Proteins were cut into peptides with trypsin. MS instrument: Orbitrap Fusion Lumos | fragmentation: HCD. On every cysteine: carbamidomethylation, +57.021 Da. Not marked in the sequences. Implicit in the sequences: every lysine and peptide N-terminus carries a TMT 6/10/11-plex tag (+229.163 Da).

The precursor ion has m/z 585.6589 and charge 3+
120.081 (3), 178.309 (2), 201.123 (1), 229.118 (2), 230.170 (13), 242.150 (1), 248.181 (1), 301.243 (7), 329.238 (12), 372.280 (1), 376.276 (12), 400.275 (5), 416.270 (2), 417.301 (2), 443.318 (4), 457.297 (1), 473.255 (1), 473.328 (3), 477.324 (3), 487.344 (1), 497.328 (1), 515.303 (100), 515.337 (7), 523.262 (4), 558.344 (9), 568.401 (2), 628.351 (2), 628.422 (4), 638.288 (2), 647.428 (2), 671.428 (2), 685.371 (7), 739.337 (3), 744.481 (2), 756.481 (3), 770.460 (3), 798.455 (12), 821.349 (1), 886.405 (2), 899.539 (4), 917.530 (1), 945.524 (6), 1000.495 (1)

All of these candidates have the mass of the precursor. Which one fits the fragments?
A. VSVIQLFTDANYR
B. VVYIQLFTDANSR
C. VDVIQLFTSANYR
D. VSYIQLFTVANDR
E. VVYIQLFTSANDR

Final answer: A, VSVIQLFTDANYR.

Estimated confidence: confident, 99%
Fragment matches:
120.081,imm. F
230.170,intact tag
301.243,a1
329.238,b1
416.270,b2
487.344,a3
497.328,b3-H2O
515.337,b3
523.262,y4
628.422,b4
638.288,y5
739.337,y6
756.481,b5
886.405,y7